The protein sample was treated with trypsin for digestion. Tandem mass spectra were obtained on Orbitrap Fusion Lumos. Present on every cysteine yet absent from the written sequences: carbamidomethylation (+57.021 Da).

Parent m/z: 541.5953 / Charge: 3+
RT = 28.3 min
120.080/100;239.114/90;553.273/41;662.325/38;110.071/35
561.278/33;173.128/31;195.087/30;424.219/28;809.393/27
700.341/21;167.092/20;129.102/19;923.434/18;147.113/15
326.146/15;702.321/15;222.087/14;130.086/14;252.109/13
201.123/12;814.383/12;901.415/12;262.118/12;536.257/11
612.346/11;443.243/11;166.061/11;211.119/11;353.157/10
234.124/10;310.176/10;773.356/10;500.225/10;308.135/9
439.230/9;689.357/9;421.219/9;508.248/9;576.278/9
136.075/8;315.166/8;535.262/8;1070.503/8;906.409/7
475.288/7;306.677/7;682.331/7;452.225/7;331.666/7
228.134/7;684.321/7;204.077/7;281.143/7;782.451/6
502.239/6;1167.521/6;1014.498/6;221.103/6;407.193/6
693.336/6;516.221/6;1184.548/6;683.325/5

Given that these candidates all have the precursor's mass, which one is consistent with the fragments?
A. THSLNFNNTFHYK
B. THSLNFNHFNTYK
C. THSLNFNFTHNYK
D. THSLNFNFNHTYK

Candidate C: THSLNFNFTHNYK.

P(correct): 99%
Interpreted peaks:
110.07	imm(H)
120.08	imm(F)
129.10	y_1-H2O
130.09	y_1-NH3
136.08	imm(Y)
147.11	y_1
173.13	int(SL-CO)
201.12	int(SL)
211.12	a_2
221.10	b_2-H2O
228.13	int(LN)
234.12	int(NF-CO)
239.11	b_2
252.11	int(HN)
262.12	int(NF)
281.14	y_4 2+
308.14	b_3-H2O
310.18	y_2
315.17	int(SLN)
326.15	b_3
331.67	y_5 2+
353.16	int(THN)
407.19	y_3-NH3
421.22	b_4-H2O
424.22	y_3
439.23	b_4
452.23	int(HSLN)
500.23	int(NFTH)
516.22	int(THNY)
535.26	b_5-H2O
553.27	b_5
561.28	y_4
662.33	y_5
682.33	b_6-H2O
684.32	y_11-NH3 2+
700.34	b_6
809.39	y_6
814.38	b_7
906.41	y_7-NH3
923.43	y_7
1070.50	y_8
1167.52	y_9-NH3
1184.55	y_9